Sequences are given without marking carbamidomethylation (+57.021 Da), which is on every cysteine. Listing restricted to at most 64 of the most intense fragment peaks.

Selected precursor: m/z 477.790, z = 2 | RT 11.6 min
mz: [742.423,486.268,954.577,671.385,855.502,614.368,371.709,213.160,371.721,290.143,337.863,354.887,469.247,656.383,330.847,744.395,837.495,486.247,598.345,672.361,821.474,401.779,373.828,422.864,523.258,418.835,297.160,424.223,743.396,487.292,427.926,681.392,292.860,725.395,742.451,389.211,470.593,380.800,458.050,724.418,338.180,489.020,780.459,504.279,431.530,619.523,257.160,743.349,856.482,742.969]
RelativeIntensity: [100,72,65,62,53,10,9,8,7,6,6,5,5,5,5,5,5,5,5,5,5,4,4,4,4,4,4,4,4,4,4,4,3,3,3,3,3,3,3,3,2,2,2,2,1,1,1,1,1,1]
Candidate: VLAGKPVDR
Assignment confidence: 0.99
PTMs: none | Calculated mass: 953.5658 Da | Source protein: Protein NO VEIN C-terminal domain-containing protein (CCNA_01081, A0A0H3C6F8) | Observed mass: 953.565 Da
Identified fragments: b2 at 213.160; internal AGK at 257.160; y2 at 290.143; y7^2+ at 371.709; y3 at 389.211; y4-NH3 at 469.247; y4 at 486.268; y5 at 614.368; y6 at 671.385; y7-H2O at 724.418; y7-NH3 at 725.395; y7 at 742.423; b8 at 780.459; y8-H2O at 837.495; y8 at 855.502; parent at 954.577

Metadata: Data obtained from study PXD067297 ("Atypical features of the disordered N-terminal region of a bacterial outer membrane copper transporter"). Sample source (organism): Caulobacter vibrioides NA1000. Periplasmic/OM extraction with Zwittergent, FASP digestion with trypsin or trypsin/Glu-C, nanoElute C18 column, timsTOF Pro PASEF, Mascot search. Sample details: strain: NA1000; medium: PYE. Proteolysis was carried out with trypsin. The instrument used was timsTOF Pro.